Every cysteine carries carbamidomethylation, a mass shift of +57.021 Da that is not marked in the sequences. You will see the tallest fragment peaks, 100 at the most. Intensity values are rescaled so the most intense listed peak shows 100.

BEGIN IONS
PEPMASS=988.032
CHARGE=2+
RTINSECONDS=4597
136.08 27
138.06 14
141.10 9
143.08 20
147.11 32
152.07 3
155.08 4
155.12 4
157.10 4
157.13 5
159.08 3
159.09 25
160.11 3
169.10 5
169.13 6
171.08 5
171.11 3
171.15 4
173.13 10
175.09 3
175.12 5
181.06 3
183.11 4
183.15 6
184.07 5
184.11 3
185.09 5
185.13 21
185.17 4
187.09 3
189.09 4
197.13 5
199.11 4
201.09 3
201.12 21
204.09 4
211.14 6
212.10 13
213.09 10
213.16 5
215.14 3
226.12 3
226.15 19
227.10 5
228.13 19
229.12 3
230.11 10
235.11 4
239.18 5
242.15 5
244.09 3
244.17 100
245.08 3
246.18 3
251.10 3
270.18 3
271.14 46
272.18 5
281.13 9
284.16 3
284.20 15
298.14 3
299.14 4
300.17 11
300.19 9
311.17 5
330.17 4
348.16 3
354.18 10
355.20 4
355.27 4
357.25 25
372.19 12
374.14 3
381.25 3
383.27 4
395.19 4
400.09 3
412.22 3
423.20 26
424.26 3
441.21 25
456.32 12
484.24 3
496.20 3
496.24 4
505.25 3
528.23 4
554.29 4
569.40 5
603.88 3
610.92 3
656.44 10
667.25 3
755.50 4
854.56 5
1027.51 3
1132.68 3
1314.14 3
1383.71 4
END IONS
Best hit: (carb)-VQTSIDEM(ox)TGVVSIVLPK - probable
Modifications: carbamylation on the N-terminus and oxidation on M8; Molecular formula: C85H147N21O30S; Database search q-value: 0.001; Residues the ladder does not order: S4-G10
Peak identities: 244.17 (y2), 271.14 (b2), 147.11 (y1), 441.21 (b4-18), 357.25 (y3), 143.08 (b1), 226.15 (y2-18), 456.32 (y4), 372.19 (b3), 354.18 (b3-18), 656.44 (y6), 300.19 (int(VSI)), 569.40 (y5), 854.56 (y8), 554.29 (b5-18), 755.50 (y7)

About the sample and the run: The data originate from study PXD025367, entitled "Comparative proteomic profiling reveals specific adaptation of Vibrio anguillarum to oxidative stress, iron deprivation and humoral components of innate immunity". Experimental condition: organism: Vibrio anguillarum. Proteins were digested with trypsin. Acquisition: HCD on Q Exactive.